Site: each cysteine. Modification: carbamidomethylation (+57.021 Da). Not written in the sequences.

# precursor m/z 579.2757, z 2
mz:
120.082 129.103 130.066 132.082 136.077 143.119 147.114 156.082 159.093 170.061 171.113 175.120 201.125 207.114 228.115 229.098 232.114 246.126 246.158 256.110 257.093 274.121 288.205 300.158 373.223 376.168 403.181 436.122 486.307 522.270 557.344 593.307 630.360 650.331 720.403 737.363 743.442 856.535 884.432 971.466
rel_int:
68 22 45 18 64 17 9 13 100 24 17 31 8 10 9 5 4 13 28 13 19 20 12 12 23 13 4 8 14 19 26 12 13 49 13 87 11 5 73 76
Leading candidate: WSFSGAFEAR, 99%
PTMs: none
Elemental formula: C54H72N14O15
Precursor mass error: +5.8 ppm
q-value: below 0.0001
Measured neutral mass: 1156.537 Da
Order taken from the database: F7-E8
Fragment matches:
120.082	Imm-F
159.093	Imm-W
175.120	y1
246.126	a2
246.158	y2
256.110	b2-H2O
274.121	b2
403.181	b3-H2O
522.270	y4
593.307	y5
650.331	y6
737.363	y7
884.432	y8
971.466	y9

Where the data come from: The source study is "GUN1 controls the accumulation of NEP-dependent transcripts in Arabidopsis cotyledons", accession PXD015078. Origin (species): Arabidopsis thaliana. The digestion used trypsin. MS instrument: Q Exactive.